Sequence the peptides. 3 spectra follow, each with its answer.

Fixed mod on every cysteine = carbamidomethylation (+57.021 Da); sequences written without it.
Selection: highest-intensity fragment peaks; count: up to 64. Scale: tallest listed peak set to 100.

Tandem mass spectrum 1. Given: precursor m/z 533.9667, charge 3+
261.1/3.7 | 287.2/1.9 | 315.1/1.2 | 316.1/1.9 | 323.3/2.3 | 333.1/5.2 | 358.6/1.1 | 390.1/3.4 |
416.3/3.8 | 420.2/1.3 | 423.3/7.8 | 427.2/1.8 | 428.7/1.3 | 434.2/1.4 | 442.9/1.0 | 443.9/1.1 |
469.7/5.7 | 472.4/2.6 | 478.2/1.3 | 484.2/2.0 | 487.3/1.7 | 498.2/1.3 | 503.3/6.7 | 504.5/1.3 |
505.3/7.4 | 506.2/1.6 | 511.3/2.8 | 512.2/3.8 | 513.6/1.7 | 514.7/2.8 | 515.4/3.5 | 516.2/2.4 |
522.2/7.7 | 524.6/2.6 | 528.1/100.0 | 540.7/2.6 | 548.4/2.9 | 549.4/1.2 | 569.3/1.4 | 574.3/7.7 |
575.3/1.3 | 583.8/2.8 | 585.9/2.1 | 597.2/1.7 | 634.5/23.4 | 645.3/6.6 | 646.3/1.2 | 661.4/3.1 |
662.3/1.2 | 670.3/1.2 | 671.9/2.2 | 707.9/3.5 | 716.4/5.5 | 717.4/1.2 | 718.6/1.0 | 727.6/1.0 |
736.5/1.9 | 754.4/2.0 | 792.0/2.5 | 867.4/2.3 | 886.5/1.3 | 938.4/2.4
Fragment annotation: 261.1: y2 | 323.3: y6^2+ | 333.1: b3 | 390.1: y3 | 503.3: y4 | 504.5: y4 isotope | 511.3: b5-H2O | 512.2: b5-NH3 | 528.1: precursor-H2O^3+ | 574.3: y5 | 575.3: y5 isotope | 585.9: y12^2+ | 634.5: y13^2+ | 645.3: y6 | 646.3: y6 isotope | 707.9: y14^2+ | 716.4: y7 | 717.4: y7 isotope | 938.4: b10-NH3
Top hit: QGFPVGKGLAAALENK [0.99]
Precursor error: +0.1 ppm

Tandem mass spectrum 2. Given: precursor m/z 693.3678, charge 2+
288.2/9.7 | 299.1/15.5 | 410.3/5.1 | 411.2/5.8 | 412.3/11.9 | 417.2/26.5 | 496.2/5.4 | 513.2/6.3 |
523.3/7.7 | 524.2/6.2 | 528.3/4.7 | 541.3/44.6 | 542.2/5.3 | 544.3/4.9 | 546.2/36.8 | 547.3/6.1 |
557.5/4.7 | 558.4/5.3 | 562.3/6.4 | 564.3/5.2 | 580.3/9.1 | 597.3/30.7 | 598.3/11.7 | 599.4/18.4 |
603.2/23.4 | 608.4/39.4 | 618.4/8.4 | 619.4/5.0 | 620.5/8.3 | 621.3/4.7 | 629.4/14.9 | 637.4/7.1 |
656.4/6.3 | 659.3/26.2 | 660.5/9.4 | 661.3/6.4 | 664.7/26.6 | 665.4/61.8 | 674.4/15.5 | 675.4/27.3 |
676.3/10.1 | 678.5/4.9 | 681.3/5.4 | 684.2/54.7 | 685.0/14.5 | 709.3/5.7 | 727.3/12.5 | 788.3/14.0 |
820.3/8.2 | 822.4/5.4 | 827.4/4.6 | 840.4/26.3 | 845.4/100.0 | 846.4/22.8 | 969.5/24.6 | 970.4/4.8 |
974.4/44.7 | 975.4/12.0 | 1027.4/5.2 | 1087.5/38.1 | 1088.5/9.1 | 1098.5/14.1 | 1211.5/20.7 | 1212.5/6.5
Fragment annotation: 288.2: y2 | 299.1: b3 | 412.3: b4 | 417.2: y3 | 513.2: a5 | 523.3: b5-H2O | 528.3: y4-H2O | 541.3: b5 | 542.2: b5 isotope | 544.3: y9^2+ | 546.2: y4 | 547.3: y4 isotope | 580.3: b6-H2O | 598.3: b6 | 599.4: y10-H2O^2+ | 608.4: y10^2+ | 659.3: y5 | 660.5: y5 isotope | 664.7: y11^2+ | 684.2: precursor-H2O^2+ | 709.3: b7-H2O | 727.3: b7 | 788.3: y6 | 822.4: b8-H2O | 827.4: y7-H2O | 840.4: b8 | 845.4: y7 | 846.4: y7 isotope | 969.5: b9 | 970.4: b9 isotope | 974.4: y8 | 975.4: y8 isotope | 1087.5: y9 | 1088.5: y9 isotope | 1098.5: b10 | 1211.5: b11 | 1212.5: b11 isotope
Top hit: GLQLEGELEELR [0.99]
Precursor error: +0.9 ppm

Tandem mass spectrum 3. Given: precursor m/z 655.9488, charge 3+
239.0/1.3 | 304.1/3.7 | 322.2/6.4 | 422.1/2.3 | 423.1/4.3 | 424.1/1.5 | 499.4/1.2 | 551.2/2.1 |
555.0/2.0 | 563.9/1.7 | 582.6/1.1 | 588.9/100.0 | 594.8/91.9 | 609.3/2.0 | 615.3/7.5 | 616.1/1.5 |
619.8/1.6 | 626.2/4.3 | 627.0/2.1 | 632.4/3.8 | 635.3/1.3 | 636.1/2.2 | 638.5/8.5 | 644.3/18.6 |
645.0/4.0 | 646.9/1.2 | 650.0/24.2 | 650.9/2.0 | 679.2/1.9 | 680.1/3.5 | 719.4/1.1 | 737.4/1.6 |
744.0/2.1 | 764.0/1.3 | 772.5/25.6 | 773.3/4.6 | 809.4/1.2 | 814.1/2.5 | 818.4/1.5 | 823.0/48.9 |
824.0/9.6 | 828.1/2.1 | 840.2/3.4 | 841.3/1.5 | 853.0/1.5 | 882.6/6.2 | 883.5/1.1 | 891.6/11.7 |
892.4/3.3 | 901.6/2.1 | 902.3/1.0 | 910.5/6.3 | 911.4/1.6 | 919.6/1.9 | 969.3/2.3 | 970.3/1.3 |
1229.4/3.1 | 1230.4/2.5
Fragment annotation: 304.1: b3-H2O | 322.2: b3 | 422.1: y3 | 423.1: b4 | 424.1: b4 isotope | 551.2: y4 | 588.9: y14-H2O^3+ or y14-NH3^3+ | 594.8: y14^3+ | 615.3: y9^2+ | 632.4: y15^3+ | 650.0: precursor-H2O^3+ | 680.1: y5 | 744.0: y11^2+ | 772.5: y12^2+ | 823.0: y13^2+ | 840.2: y6 | 841.3: y6 isotope | 891.6: y14^2+ | 910.5: b15^2+ | 969.3: y7 | 970.3: y7 isotope | 1229.4: y9 | 1230.4: y9 isotope
Top hit: ALHTGEKPYECEECDK [0.90]; else ALHTADKPYECEECDK [0.10]
Precursor error: +0.1 ppm

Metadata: Sample conditions: run type: standard; material: synthetic tryptic peptide pool. Note that the data were acquired on Orbitrap Fusion ETD with CID fragmentation. Fragment tolerance: 0.5 m/z. The peptides are synthetic standards.